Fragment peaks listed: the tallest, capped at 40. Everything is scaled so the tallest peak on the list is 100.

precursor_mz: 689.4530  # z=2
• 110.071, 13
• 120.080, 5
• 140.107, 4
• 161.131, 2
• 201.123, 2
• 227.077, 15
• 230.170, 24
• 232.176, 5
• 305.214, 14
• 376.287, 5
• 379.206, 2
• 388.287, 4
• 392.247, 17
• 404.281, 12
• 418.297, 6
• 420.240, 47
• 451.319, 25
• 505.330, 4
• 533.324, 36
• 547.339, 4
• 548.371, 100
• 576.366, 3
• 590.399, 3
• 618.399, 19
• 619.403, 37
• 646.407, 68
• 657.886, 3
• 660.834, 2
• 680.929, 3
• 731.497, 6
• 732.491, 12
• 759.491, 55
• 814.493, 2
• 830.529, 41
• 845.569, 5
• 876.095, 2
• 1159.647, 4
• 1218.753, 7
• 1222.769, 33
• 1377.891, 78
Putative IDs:
* [+304.2071]-DILIAPK[+304.2071] (confidence 0.99)
Mods: a TMTpro tag on the N-terminus and a TMTpro tag on K7; Monoisotopic mass: 1376.8888 Da; Intensity explained: 75%; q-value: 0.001; Observed mass: 1376.891 Da
Peak annotations:
- whole tag, 305.214
- a1, 392.247
- b1, 420.240
- y1, 451.319
- a2, 505.330
- b2, 533.324
- y2, 548.371
- y3, 619.403
- b3, 646.407
- prec-NH3^2, 680.929
- a4, 731.497
- y4, 732.491
- b4, 759.491
- b5, 830.529
- y5, 845.569
- prec, 1377.891

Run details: Enzyme used for proteolysis: trypsin. Measured on Orbitrap Exploris 480. Fragments with a clear isotope pattern were recalculated as singly charged ions.